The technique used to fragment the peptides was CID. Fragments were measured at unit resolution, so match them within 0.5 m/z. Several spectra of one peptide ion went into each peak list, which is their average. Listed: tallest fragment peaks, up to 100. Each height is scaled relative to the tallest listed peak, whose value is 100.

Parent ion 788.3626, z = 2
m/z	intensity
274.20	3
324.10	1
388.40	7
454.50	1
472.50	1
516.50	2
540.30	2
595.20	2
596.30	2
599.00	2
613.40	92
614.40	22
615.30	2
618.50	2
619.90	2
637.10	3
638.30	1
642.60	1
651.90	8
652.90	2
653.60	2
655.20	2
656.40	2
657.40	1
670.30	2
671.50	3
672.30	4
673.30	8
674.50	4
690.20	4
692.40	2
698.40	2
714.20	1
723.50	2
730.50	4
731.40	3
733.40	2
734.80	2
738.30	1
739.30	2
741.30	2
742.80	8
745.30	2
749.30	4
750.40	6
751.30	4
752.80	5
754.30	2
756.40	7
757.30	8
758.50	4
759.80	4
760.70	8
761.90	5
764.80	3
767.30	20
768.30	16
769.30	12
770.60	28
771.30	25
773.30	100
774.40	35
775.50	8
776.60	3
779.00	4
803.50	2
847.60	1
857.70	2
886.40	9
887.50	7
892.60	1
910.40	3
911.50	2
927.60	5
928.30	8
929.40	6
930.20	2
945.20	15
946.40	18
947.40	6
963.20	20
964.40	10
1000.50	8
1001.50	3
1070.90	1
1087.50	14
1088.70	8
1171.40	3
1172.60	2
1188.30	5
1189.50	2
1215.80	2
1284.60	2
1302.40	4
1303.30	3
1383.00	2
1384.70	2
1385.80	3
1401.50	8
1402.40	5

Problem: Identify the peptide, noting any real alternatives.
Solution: DGTSQSNIC(cam)PQNVR (high)

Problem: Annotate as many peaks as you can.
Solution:
  595.20 y5-H2O
  613.40 y5
  614.40 y5 iso1
  672.30 b7-H2O
  673.30 b7-NH3
  690.20 b7
  773.30 y6
  774.40 y6 iso1
  886.40 y7
  887.50 y7 iso1
  945.20 b9-H2O
  946.40 b9-NH3
  947.40 b9-NH3 iso1
  963.20 b9
  1000.50 y8
  1001.50 y8 iso1
  1087.50 y9
  1088.70 y9 iso1
  1171.40 b11-NH3
  1172.60 b11-NH3 iso1
  1188.30 b11
  1189.50 b11 iso1
  1401.50 b13
  1402.40 b13 iso1